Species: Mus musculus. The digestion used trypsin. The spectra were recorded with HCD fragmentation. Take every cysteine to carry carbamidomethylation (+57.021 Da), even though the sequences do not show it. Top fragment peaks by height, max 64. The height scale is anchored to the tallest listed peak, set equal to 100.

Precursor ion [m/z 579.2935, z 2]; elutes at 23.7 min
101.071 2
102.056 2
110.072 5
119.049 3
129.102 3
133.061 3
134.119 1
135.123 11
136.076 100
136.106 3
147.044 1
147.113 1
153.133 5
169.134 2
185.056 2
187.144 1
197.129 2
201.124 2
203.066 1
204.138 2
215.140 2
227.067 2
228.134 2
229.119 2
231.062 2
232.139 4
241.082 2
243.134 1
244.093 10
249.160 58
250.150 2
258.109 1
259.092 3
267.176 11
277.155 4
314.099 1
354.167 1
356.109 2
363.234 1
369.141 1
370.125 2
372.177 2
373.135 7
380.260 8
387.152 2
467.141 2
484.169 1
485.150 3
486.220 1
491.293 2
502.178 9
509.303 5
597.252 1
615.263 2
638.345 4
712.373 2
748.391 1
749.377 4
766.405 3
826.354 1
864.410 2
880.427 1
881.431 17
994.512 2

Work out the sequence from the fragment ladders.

Precursor (2+) at m/z 579.2935: neutral mass 1156.572 Da.

y fragments, read from the C-terminus, starting with one water and one proton (19.018):
y1 153.133: +134.115 = K(+6.02)
y2 267.176: +114.043 = N
y3 380.260: +113.084 = L/I
y4 509.303: +129.043 = E
y5 638.345: +129.042 = E
y6 766.405: +128.060 = Q
y7 881.431: +115.026 = D
y8 994.512: +113.081 = L/I
Intact peptide (MH+) less the final y ion: 163.07 = Y

Calculated mass 1156.571 Da; matched peptide YIDQEELNK[+6.0201]. These steps cannot tell L from I.

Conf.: 0.99
Peak annotations: 101.071 (imm Q), 102.056 (imm E), 135.123 (y1-H2O), 136.076 (imm Y), 136.106 (y1-NH3), 153.133 (y1), 201.124 (int. ID-CO), 215.140 (int. EL-CO), 228.134 (int. LN), 229.119 (int. ID), 241.082 (int. EE-H2O), 243.134 (int. EL), 244.093 (int. DQ), 249.160 (a2), 250.150 (y2-NH3), 258.109 (int. QE), 259.092 (int. EE), 267.176 (y2), 277.155 (b2), 354.167 (int. EEL-H2O), 363.234 (y3-NH3), 369.141 (int. QEE-H2O), 372.177 (int. EEL), 373.135 (int. DQE), 380.260 (y3), 387.152 (int. QEE), 486.220 (int. IDQE), 491.293 (y4-H2O), 502.178 (int. DQEE), 509.303 (y4), 638.345 (y5), 748.391 (y6-H2O), 749.377 (y6-NH3), 766.405 (y6), 864.410 (y7-NH3), 881.431 (y7), 994.512 (y8)